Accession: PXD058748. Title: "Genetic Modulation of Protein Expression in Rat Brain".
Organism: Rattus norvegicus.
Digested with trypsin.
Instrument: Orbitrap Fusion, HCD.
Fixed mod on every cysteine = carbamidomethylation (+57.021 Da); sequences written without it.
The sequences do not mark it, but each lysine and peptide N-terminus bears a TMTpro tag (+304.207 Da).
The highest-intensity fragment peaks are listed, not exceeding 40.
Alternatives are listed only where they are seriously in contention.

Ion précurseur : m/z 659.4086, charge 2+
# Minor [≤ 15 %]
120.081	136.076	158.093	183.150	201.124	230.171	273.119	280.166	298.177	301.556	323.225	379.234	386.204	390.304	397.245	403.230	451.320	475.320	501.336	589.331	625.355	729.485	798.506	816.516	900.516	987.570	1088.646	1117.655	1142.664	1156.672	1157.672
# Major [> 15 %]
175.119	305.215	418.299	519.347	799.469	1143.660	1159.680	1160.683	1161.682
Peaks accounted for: y1 +R at 175.119 | y3 +LD at 403.230 | y5 +SV at 589.331 | y7 +PI at 799.469 | y8 +T at 900.516 | b1 +L at 418.299 | b2 +T at 519.347 | b4 +PI at 729.485 | b5 +S at 816.516 | y1-NH3 at 158.093 | y2-NH3 at 273.119 | y3-NH3 at 386.204 | b2-H2O at 501.336 | b5-H2O at 798.506 | a1 at 390.304 | internal IS at 201.124 | internal PIS-H2O at 280.166 | internal PIS at 298.177 | internal PISV at 397.245 | internal PISVLD at 625.355 | tag ion at 305.215
Candidate peptides:
1. LTPISVLDR (prob. 99%)
Calculated mass: 1316.7988 Da
Precursor error: +2.9 ppm
Share of listed intensity explained: 57%
Bonds covered: 6 of 8
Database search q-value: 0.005
Source protein: ATP-dependent RNA helicase SUPV3L1, mitochondrial (Supv3l1, Q5EBA1)
Protein's organism: Rattus norvegicus
Observed mass: 1316.803 Da
Residues the ladder does not order: P3-I4, L7-D8